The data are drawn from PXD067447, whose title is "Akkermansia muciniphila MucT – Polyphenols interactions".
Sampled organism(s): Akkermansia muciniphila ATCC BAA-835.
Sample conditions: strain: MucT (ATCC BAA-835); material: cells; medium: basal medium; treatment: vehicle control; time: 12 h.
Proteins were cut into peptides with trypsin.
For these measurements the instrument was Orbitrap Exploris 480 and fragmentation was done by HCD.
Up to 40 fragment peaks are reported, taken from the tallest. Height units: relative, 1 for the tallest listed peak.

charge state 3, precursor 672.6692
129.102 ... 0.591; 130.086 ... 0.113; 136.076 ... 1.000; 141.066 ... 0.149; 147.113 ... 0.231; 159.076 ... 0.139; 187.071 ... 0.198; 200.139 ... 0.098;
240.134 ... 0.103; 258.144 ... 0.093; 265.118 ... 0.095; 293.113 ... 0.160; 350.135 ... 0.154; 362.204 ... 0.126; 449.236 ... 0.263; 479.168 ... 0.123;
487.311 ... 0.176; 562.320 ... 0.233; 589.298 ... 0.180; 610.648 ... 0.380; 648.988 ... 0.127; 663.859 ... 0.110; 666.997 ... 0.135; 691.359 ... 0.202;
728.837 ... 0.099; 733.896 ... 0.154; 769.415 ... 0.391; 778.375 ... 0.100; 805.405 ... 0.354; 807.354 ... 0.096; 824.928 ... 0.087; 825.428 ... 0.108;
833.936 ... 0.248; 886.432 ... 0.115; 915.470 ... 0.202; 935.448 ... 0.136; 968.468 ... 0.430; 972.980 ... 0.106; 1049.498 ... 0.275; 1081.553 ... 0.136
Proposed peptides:
* ADYEAKEKIYNELSSQK | very strong, 99%
PTMs: none; Theoretical neutral mass: 2014.9848 Da; Backbone bonds with an ion: 14 of 16; Protein match: Uncharacterized protein (Amuc_0126, B2ULS6); Location: 709-725; Organism: Akkermansia muciniphila; Precursor neutral mass: 2014.986 Da; Order not shown by the fragments: K6-E7, S15-Q16
Annotation:
- 147.113: y1
- 362.204: y3
- 449.236: y4
- 562.320: y5
- 691.359: y6
- 805.405: y7
- 968.468: y8
- 1081.553: y9
- 733.896: y12^2
- 769.415: y13^2
- 833.936: y14^2
- 915.470: y15^2
- 610.648: y15^3
- 972.980: y16^2
- 648.988: y16^3
- 187.071: b2
- 350.135: b3
- 807.354: b7
- 935.448: b8
- 129.102: y1-H2O
- 130.086: y1-NH3
- 258.144: y2-NH3
- 824.928: y14-H2O^2
- 825.428: y14-NH3^2
- 159.076: a2
- 666.997: parent-NH3^3
- 200.139: int AK
- 265.118: int YE-CO
- 293.113: int YE
- 136.076: immonium Y